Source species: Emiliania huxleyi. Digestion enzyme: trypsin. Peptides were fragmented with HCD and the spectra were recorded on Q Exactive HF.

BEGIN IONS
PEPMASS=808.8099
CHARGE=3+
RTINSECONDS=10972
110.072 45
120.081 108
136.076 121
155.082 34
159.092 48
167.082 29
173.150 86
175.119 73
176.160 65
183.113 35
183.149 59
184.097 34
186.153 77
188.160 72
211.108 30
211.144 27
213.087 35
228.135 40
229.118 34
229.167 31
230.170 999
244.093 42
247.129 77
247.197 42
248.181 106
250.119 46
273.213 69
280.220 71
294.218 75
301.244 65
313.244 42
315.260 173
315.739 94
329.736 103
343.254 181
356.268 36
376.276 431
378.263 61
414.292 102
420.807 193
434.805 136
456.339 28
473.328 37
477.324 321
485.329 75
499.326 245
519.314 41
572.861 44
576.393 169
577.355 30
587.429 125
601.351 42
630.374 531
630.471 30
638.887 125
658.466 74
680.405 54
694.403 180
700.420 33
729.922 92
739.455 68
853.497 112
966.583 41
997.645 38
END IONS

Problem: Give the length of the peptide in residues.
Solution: It has 15 residues.

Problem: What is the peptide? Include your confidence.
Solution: (tmt)-K(tmt)APIEFDQAINYVTK(tmt), very high, 99%

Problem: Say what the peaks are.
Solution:
120.081  imm(F)
136.076  imm(Y)
183.149  internal-PI-CO
211.144  internal-PI
228.135  internal-IN
230.170  whole tag
244.093  internal-DQ
294.218  b1 2+
329.736  b2 2+
376.276  y1
378.263  b3 2+
434.805  b4 2+
477.324  y2
499.326  b5 2+
519.314  y7 2+
572.861  b6 2+
576.393  y3
587.429  b1
630.374  b7 2+
630.471  a2
658.466  b2
694.403  b8 2+
729.922  b9 2+
739.455  y4
853.497  y5
966.583  y6
997.645  b5

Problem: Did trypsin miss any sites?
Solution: Cleavage was missed after K1, for a total of 1.

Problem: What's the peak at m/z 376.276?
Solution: That's y1 at m/z 376.276, in other words the last residue (K), charge 1+.